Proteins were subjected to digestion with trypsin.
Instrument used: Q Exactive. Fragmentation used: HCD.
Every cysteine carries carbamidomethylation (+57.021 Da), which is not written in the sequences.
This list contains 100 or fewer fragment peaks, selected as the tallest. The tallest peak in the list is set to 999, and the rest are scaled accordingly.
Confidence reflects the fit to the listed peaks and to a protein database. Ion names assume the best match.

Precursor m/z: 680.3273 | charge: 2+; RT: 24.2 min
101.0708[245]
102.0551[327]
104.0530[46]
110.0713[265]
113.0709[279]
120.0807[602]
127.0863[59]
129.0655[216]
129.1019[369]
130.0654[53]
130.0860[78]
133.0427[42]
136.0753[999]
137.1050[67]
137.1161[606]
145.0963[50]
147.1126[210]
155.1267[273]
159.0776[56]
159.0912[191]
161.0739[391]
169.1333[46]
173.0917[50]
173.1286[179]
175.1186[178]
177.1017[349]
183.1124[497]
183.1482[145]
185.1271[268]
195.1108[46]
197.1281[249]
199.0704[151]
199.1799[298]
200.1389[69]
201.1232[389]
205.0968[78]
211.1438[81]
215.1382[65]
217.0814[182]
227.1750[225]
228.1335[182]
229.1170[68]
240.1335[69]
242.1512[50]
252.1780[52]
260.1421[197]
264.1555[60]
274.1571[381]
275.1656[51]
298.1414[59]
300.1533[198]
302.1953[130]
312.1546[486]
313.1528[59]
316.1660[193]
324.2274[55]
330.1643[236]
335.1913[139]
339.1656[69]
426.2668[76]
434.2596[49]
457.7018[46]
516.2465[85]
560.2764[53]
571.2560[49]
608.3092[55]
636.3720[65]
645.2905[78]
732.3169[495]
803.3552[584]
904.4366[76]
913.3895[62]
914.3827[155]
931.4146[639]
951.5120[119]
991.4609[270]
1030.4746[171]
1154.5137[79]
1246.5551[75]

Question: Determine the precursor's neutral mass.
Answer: The calculation (m/z − 1.00728) × 2 returns 1358.640 Da.

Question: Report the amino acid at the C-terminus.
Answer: R, arginine.

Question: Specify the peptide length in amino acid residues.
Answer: It has 12 residues.

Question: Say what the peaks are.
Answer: 101.0708 [imm Q]; 102.0551 [imm E]; 104.0530 [imm M]; 173.1286 [a2]; 183.1124 [b2-H2O]; 185.1271 [y1]; 201.1232 [b2]; 312.1546 [b3-H2O]; 316.1660 [y2]; 330.1643 [b3]; 457.7018 [y8-NH3(2+)]; 516.2465 [y4]; 571.2560 [y10-H2O(2+)]; 645.2905 [y5]; 732.3169 [y6]; 803.3552 [y7]; 913.3895 [y8-H2O]; 914.3827 [y8-NH3]; 931.4146 [y8]; 1030.4746 [y9]; 1246.5551 [y11]

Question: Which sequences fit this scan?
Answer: LSEVQASEAEMR(+10.01) (high, 99%)

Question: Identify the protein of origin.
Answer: Probable ATP-dependent RNA helicase DHX37 (DHX37, Q8IY37), residues 100 to 111.

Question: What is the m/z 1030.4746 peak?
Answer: m/z 1030.4746 = y9; the last 9 residues (VQASEAEMR), charge 1+.

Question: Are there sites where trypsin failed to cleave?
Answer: None present.